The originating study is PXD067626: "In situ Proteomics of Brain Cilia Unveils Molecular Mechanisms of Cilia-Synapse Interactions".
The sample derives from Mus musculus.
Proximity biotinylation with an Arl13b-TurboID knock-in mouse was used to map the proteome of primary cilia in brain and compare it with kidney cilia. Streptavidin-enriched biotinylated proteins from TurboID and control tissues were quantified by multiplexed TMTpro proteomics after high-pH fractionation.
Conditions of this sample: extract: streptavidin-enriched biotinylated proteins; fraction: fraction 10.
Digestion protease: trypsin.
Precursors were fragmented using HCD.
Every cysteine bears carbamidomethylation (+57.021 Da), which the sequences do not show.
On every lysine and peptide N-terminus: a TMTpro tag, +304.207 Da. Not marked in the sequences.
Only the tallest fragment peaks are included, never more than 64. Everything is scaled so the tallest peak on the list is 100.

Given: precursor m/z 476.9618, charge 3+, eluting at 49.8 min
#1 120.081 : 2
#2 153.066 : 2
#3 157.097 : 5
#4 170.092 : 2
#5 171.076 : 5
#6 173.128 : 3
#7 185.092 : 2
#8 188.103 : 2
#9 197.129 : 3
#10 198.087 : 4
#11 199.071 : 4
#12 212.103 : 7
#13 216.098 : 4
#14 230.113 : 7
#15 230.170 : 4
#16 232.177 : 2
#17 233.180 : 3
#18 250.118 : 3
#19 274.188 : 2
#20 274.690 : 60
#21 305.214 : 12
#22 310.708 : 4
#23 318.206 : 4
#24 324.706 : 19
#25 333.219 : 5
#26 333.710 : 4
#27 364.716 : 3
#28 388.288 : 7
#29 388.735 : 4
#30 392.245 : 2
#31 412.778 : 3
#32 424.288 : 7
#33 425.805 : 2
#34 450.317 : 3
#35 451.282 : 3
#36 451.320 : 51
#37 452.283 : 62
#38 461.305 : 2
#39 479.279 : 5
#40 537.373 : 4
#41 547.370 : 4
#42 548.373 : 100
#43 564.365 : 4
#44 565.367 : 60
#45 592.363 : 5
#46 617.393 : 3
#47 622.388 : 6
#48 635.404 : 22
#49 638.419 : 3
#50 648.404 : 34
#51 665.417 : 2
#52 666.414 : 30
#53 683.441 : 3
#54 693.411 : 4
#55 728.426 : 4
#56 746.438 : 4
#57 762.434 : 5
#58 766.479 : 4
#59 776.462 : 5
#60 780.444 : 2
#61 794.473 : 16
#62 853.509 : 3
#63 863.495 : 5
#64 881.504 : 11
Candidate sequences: {"FLTQSPK": "99%"}
Mods: only the fixed ones; Calculated monoisotopic mass: 1427.8633 Da; Mass error: +0.2 ppm; Share of listed intensity explained: 80%; Cleavages seen: 6 of 6; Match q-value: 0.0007; Protein: Lysosomal-trafficking regulator (Lyst, P97412); Residues: 191-197; Taxon: Mus musculus; Observed mass: 1427.864 Da; Residues the ladder does not order: none
Assigned peaks:
#1 120.081 : 2 imm F
#2 153.066 : 2 unassigned
#3 157.097 : 5 SP-CO internal
#4 170.092 : 2 unassigned
#5 171.076 : 5 unassigned
#6 173.128 : 3 unassigned
#7 185.092 : 2 SP internal
#8 188.103 : 2 QS-CO internal
#9 197.129 : 3 unassigned
#10 198.087 : 4 QS-H2O internal
#11 199.071 : 4 unassigned
#12 212.103 : 7 TQ-H2O internal
#13 216.098 : 4 QS internal
#14 230.113 : 7 TQ internal
#15 230.170 : 4 unassigned
#16 232.177 : 2 unassigned
#17 233.180 : 3 unassigned
#18 250.118 : 3 unassigned
#19 274.188 : 2 unassigned
#20 274.690 : 60 y2++
#21 305.214 : 12 intact tag
#22 310.708 : 4 unassigned
#23 318.206 : 4 y3++
#24 324.706 : 19 unassigned
#25 333.219 : 5 unassigned
#26 333.710 : 4 unassigned
#27 364.716 : 3 unassigned
#28 388.288 : 7 unassigned
#29 388.735 : 4 unassigned
#30 392.245 : 2 unassigned
#31 412.778 : 3 unassigned
#32 424.288 : 7 a1+
#33 425.805 : 2 unassigned
#34 450.317 : 3 unassigned
#35 451.282 : 3 unassigned
#36 451.320 : 51 y1+
#37 452.283 : 62 b1+
#38 461.305 : 2 unassigned
#39 479.279 : 5 unassigned
#40 537.373 : 4 a2+
#41 547.370 : 4 unassigned
#42 548.373 : 100 y2+
#43 564.365 : 4 unassigned
#44 565.367 : 60 b2+
#45 592.363 : 5 unassigned
#46 617.393 : 3 y3-H2O+
#47 622.388 : 6 unassigned
#48 635.404 : 22 y3+
#49 638.419 : 3 a3+
#50 648.404 : 34 b3-H2O+
#51 665.417 : 2 unassigned
#52 666.414 : 30 b3+
#53 683.441 : 3 unassigned
#54 693.411 : 4 unassigned
#55 728.426 : 4 unassigned
#56 746.438 : 4 y4-NH3+
#57 762.434 : 5 unassigned
#58 766.479 : 4 a4+
#59 776.462 : 5 b4-H2O+
#60 780.444 : 2 unassigned
#61 794.473 : 16 b4+
#62 853.509 : 3 a5+
#63 863.495 : 5 b5-H2O+
#64 881.504 : 11 b5+